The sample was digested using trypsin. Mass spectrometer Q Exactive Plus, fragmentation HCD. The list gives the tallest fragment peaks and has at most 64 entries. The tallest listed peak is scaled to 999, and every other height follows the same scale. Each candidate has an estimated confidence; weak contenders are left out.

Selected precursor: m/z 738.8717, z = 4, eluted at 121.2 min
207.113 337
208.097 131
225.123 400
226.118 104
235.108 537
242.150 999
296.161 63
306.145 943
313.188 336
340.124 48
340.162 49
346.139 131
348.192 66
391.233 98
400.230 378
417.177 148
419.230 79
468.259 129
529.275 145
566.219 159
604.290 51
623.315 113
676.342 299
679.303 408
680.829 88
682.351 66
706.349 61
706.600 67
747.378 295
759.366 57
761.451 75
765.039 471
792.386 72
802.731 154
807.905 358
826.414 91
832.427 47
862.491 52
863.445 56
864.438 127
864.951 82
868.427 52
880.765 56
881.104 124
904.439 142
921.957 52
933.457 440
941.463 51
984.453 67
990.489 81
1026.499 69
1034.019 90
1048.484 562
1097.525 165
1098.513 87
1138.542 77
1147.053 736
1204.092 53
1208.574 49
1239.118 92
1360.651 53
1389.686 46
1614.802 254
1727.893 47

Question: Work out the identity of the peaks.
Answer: 400.23 y3, 529.28 y4, 676.34 y5, 747.38 y6, 933.46 y7, 1048.48 y8, 1389.69 y11, 1614.80 y13, 807.91 y13++, 1727.89 y14, 864.44 y14++, 921.96 y15++, 990.49 y16++, 1034.02 y17++, 1098.51 y18++, 1147.05 y19++, 765.04 y19+++, 802.73 y20+++, 1239.12 y21++, 826.41 y21+++, 880.77 y22+++, 904.44 y23+++, 242.15 b2, 313.19 b3, 1138.54 y19-NH3++, 225.12 b2-NH3, 296.16 b3-NH3, 604.29 b11-H2O++, 1204.09 b21-NH3++, 207.11 internal-AY-CO, 226.12 internal-PQ, 235.11 internal-AY, 306.15 internal-AYA, 340.12 internal-SHD, 340.16 internal-PQN, 348.19 internal-YAL, 419.23 internal-AYAL, 468.26 internal-PQNK, 566.22 internal-PESHD, 679.30 internal-PESHDI, 682.35 internal-PQNKVD, 881.10 y22+++ 13C

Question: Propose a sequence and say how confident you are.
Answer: LQAYALPESHDIPQNKVDWAFEPQR
Confidence: firm
Could also be: nothing close

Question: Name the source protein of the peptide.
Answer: Enterobactin synthase component B (entB, P0ADI5, Escherichia coli), residues 6 to 30.

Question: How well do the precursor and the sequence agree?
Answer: From the calculated m/z, 738.8714, an error of +0.4 ppm follows.

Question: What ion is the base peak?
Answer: m/z 242.150 represents b2, namely the first 2 residues (LQ), charge 1+.